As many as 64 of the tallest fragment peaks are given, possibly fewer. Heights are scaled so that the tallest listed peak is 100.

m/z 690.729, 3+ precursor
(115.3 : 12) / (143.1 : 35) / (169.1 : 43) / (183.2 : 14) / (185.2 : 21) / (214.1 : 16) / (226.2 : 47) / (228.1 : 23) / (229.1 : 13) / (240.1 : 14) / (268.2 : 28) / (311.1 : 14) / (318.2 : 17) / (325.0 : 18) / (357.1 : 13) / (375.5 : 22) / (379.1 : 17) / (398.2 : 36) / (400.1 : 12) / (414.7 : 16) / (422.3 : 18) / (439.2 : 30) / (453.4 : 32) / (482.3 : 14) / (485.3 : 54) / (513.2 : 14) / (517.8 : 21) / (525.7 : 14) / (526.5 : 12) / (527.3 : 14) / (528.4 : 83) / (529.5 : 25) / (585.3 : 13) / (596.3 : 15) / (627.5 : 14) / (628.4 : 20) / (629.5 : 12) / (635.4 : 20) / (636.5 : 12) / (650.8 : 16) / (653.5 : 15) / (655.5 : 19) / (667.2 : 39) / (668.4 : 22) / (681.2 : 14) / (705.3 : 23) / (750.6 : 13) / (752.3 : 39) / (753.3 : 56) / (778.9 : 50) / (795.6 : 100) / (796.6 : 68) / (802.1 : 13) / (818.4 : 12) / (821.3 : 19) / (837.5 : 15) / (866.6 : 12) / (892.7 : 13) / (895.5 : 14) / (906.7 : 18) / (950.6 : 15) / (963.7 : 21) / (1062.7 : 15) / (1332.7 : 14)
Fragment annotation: 318.2 (y2) | 528.4 (y4) | 627.5 (y5) | 795.6 (y7) | 398.2 (y7^2+) | 667.2 (y19^3+) | 143.1 (b2) | 214.1 (b3) | 311.1 (b4) | 439.2 (b5) | 635.4 (b7) | 482.3 (b10^2+) | 517.8 (b11^2+) | 422.3 (b5-NH3) | 529.5 (y4 isotope)
Leading candidate: AAAPQPVAQEALQPAVPIK[Carbamyl]K
Probability correct: 80%
Other possibilities: AAAPQPVAQEALQPAVPIKK[Carbamyl] (5%)
From protein: Transcriptional regulatory protein mucR (mucR, A0A2N9AZ28)
Organism: Methylorubrum extorquens

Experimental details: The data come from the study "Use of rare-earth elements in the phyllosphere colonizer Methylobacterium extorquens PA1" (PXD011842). The sample was sourced from Methylorubrum extorquens PA1. Experimental condition: strain: PA1; material: bacterial cells. Digestion protease: trypsin. Instrument: Orbitrap Fusion; fragmentation: HCD. Fragment m/z values are accurate only to about 0.5.